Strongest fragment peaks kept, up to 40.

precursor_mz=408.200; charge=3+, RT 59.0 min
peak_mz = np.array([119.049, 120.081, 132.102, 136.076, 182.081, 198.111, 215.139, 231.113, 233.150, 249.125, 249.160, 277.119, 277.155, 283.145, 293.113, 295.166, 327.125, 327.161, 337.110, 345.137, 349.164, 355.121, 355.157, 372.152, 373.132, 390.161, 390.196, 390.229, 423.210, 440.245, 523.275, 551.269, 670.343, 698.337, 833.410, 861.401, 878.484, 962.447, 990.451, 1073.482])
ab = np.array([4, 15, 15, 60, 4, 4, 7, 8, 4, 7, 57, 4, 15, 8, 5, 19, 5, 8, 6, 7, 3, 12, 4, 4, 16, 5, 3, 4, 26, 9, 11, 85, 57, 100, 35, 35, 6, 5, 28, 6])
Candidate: REHQFYETL
Posterior probability: 99%
Could also be: n/a
Modifications: none
Monoisotopic mass: 1221.5778 Da
Intensity explained: 69%
Bonds covered: 6 of 8
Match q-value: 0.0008
Protein: Inositol hexakisphosphate kinase 2 (IP6K2, Q9UHH9)
Organism: Homo sapiens
Residues whose order the peaks leave open: R1-H3
Annotation: [(120.081, "immonium F"), (132.102, "y1+"), (136.076, "immonium Y"), (215.139, "y2-H2O+"), (233.150, "y2+"), (293.113, "internal YE"), (423.210, "b3+"), (523.275, "a4+"), (551.269, "b4+"), (670.343, "a5+"), (698.337, "b5+"), (833.410, "a6+"), (861.401, "b6+"), (962.447, "a7+"), (990.451, "b7+"), (1073.482, "b8-H2O+")]

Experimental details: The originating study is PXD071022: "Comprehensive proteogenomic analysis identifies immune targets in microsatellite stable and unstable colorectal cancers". The sample analysed here came from Homo sapiens. Sample details: material: primary tumor tissue (large intestine); clinical group: mucinous adenocarcinoma; extract: HLA class I peptides (W6/32 immunoprecipitation). Protease: none. Note that the instrument was Orbitrap Ascend.